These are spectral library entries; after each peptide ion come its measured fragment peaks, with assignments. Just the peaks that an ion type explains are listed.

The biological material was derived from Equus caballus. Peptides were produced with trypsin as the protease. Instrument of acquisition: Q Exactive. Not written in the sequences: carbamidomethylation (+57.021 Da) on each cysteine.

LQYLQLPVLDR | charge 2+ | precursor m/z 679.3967
<peaks>
(136.076, 507) <Imm-Y>
(169.134, 59) <int. PV-CO>
(175.119, 589) <y1>
(197.128, 112) <int. PV>
(225.123, 278) <b2-NH3>
(242.150, 999) <b2>
(249.159, 141) <int. YL-CO>
(277.155, 81) <int. YL>
(292.130, 52) <int. QY>
(310.213, 84) <int. LPV>
(386.203, 58) <y3-NH3>
(388.186, 60) <b3-NH3>
(405.213, 276) <b3>
(582.325, 76) <y5-NH3>
(599.351, 461) <y5>
(712.436, 214) <y6>
(823.467, 91) <y7-NH3>
(840.492, 236) <y7>
(953.579, 297) <y8>
(1116.642, 426) <y9>
</peaks>
Conf.: 0.99

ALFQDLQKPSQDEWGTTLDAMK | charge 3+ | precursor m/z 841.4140
<peaks>
(130.087, 154) <y1-NH3>
(147.113, 349) <y1>
(157.097, 58) <int. PS-CO>
(157.134, 999) <a2>
(159.092, 599) <Imm-W>
(185.092, 85) <int. PS>
(185.129, 645) <b2>
(201.124, 252) <int. DL-CO>
(215.139, 66) <int. TL>
(229.119, 217) <int. DL>
(242.150, 193) <int. LQ>
(244.093, 253) <int. QD>
(257.160, 99) <int. QK>
(260.143, 60) <y2-H2O>
(276.134, 548) <int. FQ>
(295.141, 94) <int. PSQ-H2O>
(300.155, 153) <int. LDA>
(312.155, 59) <int. TLD-H2O>
(313.150, 91) <int. PSQ>
(330.166, 84) <int. TLD>
(332.197, 129) <b3>
(349.190, 335) <y3>
(357.177, 291) <int. QDL>
(391.161, 471) <int. FQD>
(428.177, 227) <int. PSQD>
(464.218, 228) <y4>
(485.235, 72) <int. QDLQ>
(504.244, 111) <int. LFQD>
(557.221, 152) <int. PSQDE>
(575.285, 95) <b5>
(577.303, 157) <y5>
(678.349, 170) <y6>
(779.398, 200) <y7>
(818.413, 105) <y8-H2O>
(836.419, 601) <y8>
(1022.499, 333) <y9>
(1151.541, 118) <y10>
(1266.566, 126) <y11>
(1560.693, 71) <y14-H2O>
(1578.711, 420) <y14>
</peaks>
Conf.: 0.99